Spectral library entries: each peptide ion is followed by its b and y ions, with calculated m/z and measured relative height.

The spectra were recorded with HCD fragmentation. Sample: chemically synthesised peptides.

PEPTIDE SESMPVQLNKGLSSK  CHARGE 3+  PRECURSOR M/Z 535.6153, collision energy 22
<peaks>
(217.082, 22) [b2]
(304.114, 5) [b3]
(585.846, 39) [y11(2+)]
(651.366, 10) [y12(2+)]
(694.882, 100) [y13(2+)]
(759.403, 2) [y14(2+)]
</peaks>

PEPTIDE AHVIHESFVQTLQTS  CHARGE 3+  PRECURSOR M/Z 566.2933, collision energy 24
<peaks>
(106.050, 19) [y1]
(207.098, 74) [y2]
(209.103, 13) [b2]
(308.172, 6) [b3]
(335.156, 12) [y3]
(344.182, 7) [b6(2+)]
(387.698, 10) [b7(2+)]
(461.233, 10) [b8(2+)]
(510.767, 20) [b9(2+)]
(549.288, 3) [y5]
(558.315, 4) [b5]
(574.796, 56) [b10(2+)]
(625.320, 100) [b11(2+)]
(677.346, 2) [y6]
(681.862, 22) [b12(2+)]
(687.357, 4) [b6]
(745.891, 45) [b13(2+)]
(774.389, 4) [b7]
(796.415, 10) [b14(2+)]
(921.458, 10) [b8]
(1020.526, 13) [b9]
(1148.585, 6) [b10]
</peaks>

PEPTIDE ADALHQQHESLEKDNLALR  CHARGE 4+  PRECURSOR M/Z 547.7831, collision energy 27
<peaks>
(175.119, 7) [y1]
(187.071, 19) [b2]
(258.108, 26) [b3]
(288.203, 9) [y2]
(359.240, 34) [y3]
(371.193, 2) [b4]
(415.248, 5) [y7(2+)]
(451.217, 14) [b8(2+)]
(472.324, 13) [y4]
(475.588, 10) [y12(3+)]
(479.769, 3) [y8(2+)]
(508.251, 7) [b5]
(515.739, 24) [b9(2+)]
(534.922, 12) [b14(3+)]
(536.311, 4) [y9(2+)]
(559.255, 8) [b10(2+)]
(560.960, 7) [y14(3+)]
(572.936, 4) [b15(3+)]
(579.828, 41) [y10(2+)]
(586.367, 15) [y5]
(606.647, 100) [y15(3+)]
(610.631, 3) [b16(3+)]
(615.797, 4) [b11(2+)]
(636.310, 5) [b6]
(644.349, 56) [y11(2+)]
(668.020, 57) [y17(3+)]
(672.004, 2) [b18(3+)]
(680.318, 16) [b12(2+)]
(701.394, 17) [y6]
(706.363, 33) [y18(3+)]
(712.878, 10) [y12(2+)]
(744.365, 3) [b13(2+)]
(764.369, 7) [b7]
(776.908, 4) [y13(2+)]
(801.879, 6) [b14(2+)]
(829.489, 5) [y7]
(840.937, 5) [y14(2+)]
(858.900, 1) [b15(2+)]
(909.466, 3) [y15(2+)]
(958.532, 4) [y8]
(1071.616, 1) [y9]
</peaks>

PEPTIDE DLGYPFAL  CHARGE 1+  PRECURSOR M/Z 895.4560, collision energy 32
<peaks>
(132.102, 2) [y1]
(203.139, 6) [y2]
(229.118, 24) [b2]
(286.140, 52) [b3]
(350.207, 15) [y3]
(447.260, 100) [y4]
(449.203, 5) [b4]
(546.256, 2) [b5]
(610.324, 5) [y5]
(693.324, 2) [b6]
</peaks>

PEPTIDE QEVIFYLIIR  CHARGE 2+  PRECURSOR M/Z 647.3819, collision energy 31
<peaks>
(175.119, 9) [y1]
(258.108, 22) [b2]
(288.203, 6) [y2]
(357.177, 17) [b3]
(401.287, 10) [y3]
(470.261, 2) [b4]
(514.371, 18) [y4]
(677.434, 49) [y5]
(824.503, 100) [y6]
(937.587, 57) [y7]
(1036.655, 46) [y8]
(1165.698, 5) [y9]
</peaks>

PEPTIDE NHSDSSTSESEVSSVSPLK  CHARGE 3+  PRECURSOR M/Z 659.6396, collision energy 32
<peaks>
(147.113, 31) [y1]
(252.109, 11) [b2]
(260.197, 5) [y2]
(357.250, 41) [y3]
(444.282, 33) [y4]
(454.168, 11) [b4]
(541.200, 11) [b5]
(543.350, 11) [y5]
(628.232, 9) [b6]
(630.382, 38) [y6]
(630.752, 6) [b12(2+)]
(717.414, 100) [y7]
(718.859, 8) [y14(2+)]
(729.280, 14) [b7]
(816.312, 11) [b8]
(816.483, 45) [y8]
(945.354, 17) [b9]
(945.525, 14) [y9]
(1032.557, 18) [y10]
(1161.429, 17) [b11]
</peaks>

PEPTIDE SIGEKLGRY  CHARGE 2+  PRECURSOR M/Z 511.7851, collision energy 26
<peaks>
(201.123, 24) [b2]
(258.145, 10) [b3]
(387.187, 10) [b4]
(395.204, 19) [y3]
(411.727, 90) [y7(2+)]
(421.248, 10) [b8(2+)]
(468.269, 10) [y8(2+)]
(508.288, 29) [y4]
(628.366, 5) [b6]
(636.383, 29) [y5]
(765.425, 14) [y6]
(822.447, 100) [y7]
</peaks>

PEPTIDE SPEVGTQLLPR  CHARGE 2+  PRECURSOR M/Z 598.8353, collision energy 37
<peaks>
(175.119, 7) [y1]
(185.092, 34) [b2]
(272.172, 28) [y2]
(314.135, 49) [b3]
(385.256, 9) [y3]
(413.203, 4) [b4]
(470.225, 1) [b5]
(498.340, 11) [y4]
(555.319, 4) [y10(2+)]
(626.398, 11) [y5]
(727.446, 15) [y6]
(784.468, 100) [y7]
(883.536, 53) [y8]
(1012.579, 34) [y9]
</peaks>

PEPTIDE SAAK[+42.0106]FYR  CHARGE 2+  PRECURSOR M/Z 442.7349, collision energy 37
<peaks>
(159.076, 50) [b2]
(175.119, 77) [y1]
(230.114, 6) [b3]
(328.182, 9) [y4(2+)]
(338.182, 31) [y2]
(485.251, 84) [y3]
(655.356, 55) [y4]
(726.393, 100) [y5]
(797.430, 9) [y6]
</peaks>

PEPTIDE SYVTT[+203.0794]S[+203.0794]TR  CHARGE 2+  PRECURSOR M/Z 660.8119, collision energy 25
<peaks>
(175.119, 6) [y1]
(251.103, 100) [b2]
(276.167, 6) [y2]
(350.171, 28) [b3]
(870.405, 22) [y4]
(971.453, 94) [y5]
(1070.521, 50) [y6]
</peaks>

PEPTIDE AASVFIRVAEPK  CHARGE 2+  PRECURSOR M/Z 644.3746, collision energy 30
<peaks>
(143.081, 8) [b2]
(147.113, 7) [y1]
(230.114, 10) [b3]
(244.166, 88) [y2]
(329.182, 1) [b4]
(373.208, 3) [y3]
(444.245, 1) [y4]
(480.287, 5) [y8(2+)]
(529.821, 4) [y9(2+)]
(543.314, 1) [y5]
(573.338, 16) [y10(2+)]
(608.856, 9) [y11(2+)]
(699.415, 6) [y6]
(745.436, 3) [b7]
(812.499, 9) [y7]
(844.504, 3) [b8]
(915.541, 11) [b9]
(959.567, 25) [y8]
(1044.584, 100) [b10]
(1058.636, 5) [y9]
(1145.668, 9) [y10]
</peaks>

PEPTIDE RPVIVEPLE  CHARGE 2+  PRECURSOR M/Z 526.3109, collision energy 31
<peaks>
(148.060, 27) [y1]
(261.145, 7) [y2]
(283.195, 3) [b5(2+)]
(347.716, 14) [b6(2+)]
(353.230, 2) [b3]
(358.197, 28) [y3]
(396.242, 15) [b7(2+)]
(466.314, 8) [b4]
(487.240, 1) [y4]
(565.382, 16) [b5]
(694.425, 100) [b6]
(791.477, 3) [b7]
(904.561, 22) [b8]
</peaks>

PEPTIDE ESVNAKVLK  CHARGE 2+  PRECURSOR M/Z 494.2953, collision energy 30
<peaks>
(147.113, 100) [y1]
(217.082, 8) [b2]
(260.197, 60) [y2]
(315.166, 11) [b6(2+)]
(316.150, 4) [b3]
(359.265, 10) [y3]
(430.193, 3) [b4]
(501.230, 13) [b5]
(629.325, 40) [b6]
(728.394, 59) [b7]
(841.478, 42) [b8]
</peaks>

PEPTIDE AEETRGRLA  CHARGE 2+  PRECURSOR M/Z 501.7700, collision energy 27
<peaks>
(201.087, 29) [b2]
(203.139, 5) [y2]
(337.209, 77) [y6(2+)]
(400.704, 30) [b7(2+)]
(401.730, 60) [y7(2+)]
(416.262, 14) [y4]
(457.246, 15) [b8(2+)]
(466.251, 100) [y8(2+)]
(587.278, 5) [b5]
</peaks>